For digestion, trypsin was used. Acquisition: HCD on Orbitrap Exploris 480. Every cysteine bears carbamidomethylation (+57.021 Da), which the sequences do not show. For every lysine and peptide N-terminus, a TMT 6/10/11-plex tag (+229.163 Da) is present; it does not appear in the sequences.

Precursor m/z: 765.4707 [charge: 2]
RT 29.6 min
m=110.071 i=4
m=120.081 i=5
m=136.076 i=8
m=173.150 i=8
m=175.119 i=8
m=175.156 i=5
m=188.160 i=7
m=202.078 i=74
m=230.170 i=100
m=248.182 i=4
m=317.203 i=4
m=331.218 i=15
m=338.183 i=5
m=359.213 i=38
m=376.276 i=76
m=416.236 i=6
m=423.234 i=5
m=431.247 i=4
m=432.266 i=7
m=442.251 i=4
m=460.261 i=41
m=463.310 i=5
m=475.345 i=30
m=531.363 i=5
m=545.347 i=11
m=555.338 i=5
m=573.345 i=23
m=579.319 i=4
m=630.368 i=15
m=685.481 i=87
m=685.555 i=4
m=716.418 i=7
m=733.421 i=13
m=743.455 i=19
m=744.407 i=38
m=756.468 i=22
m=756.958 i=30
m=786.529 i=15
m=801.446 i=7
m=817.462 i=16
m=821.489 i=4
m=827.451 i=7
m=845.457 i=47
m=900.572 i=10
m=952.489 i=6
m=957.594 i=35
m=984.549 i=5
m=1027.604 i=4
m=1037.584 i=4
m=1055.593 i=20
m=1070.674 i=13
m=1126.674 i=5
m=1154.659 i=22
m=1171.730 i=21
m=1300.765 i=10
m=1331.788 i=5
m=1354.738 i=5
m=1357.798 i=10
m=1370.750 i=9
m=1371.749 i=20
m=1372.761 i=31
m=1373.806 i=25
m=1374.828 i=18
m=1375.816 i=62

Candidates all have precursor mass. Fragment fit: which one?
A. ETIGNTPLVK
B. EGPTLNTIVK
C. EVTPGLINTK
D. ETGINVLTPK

Answer: A
b and y ions matched in the spectrum: 16 for A, 7 for B, 4 for C and 10 for D.

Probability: 99%
Interpreted peaks: tag ion 230.170, y_4 685.481, y_1 376.276, b_6 845.457, b_2 460.261, b_1 359.213, b_5 744.407, y_7 957.594, p-NH3^2 756.958, y_2 475.345, b_3 573.345, p-H2O^2 756.468, b_9 1154.659, y_9 1171.730, b_8 1055.593, a_6 817.462, b_4 630.368, a_1 331.218, y_5 786.529, y_8 1070.674, a_3 545.347, y_6 900.572, b_6-H2O 827.451, a_5 716.418, a_2 432.266, a_9 1126.674, b_3-H2O 555.338, b_2-H2O 442.251, a_8 1027.604, b_8-H2O 1037.584